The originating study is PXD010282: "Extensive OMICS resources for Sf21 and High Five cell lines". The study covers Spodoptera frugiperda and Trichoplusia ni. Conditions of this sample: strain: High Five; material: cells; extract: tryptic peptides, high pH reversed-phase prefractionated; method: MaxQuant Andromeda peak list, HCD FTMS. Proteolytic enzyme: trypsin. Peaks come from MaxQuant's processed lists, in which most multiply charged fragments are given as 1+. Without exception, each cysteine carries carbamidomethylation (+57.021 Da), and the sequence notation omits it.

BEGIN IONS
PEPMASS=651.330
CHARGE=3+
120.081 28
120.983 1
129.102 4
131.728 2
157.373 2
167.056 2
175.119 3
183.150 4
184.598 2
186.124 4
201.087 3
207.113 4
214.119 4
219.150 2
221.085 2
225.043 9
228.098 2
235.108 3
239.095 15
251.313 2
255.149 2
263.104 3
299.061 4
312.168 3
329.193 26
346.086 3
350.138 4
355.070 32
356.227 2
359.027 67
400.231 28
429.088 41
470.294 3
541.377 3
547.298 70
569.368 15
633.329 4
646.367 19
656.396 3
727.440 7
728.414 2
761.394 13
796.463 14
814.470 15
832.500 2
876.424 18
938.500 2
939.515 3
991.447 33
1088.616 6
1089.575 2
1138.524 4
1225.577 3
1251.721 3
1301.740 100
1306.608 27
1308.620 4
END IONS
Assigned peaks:
- y1+ +R, 175.12
- y3+ +GP, 329.19
- y4+ +A, 400.23
- y5+ +F, 547.30
- y6+ +V, 646.37
- y7+ +D, 761.39
- y8+ +D, 876.42
- y9+ +D, 991.45
- y10+ +F, 1138.52
- b4+, 470.29
- b5+ +V, 569.37
- b6+ +S, 656.40
- b7+ +A, 727.44
- b8+ +S, 814.47
- b12+, 1306.61
- y2-NH3+, 255.15
- y3-NH3+, 312.17
- b8-H2O+, 796.46
- int(SF-CO), 207.11
- int(SF), 235.11
- int(FD), 263.10
- int(DDD), 346.09
- int(SFD), 350.14
- imm(F), 120.08
Top hit: KVELVSASFDDDVFAGPR
Assignment confidence: 0.99
Elemental formula: C87H134N22O29
Share of listed intensity explained: 51%
Backbone bonds with an ion: 13 of 17
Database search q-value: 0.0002
Stretches of unproven order: K1-L4, G16-P17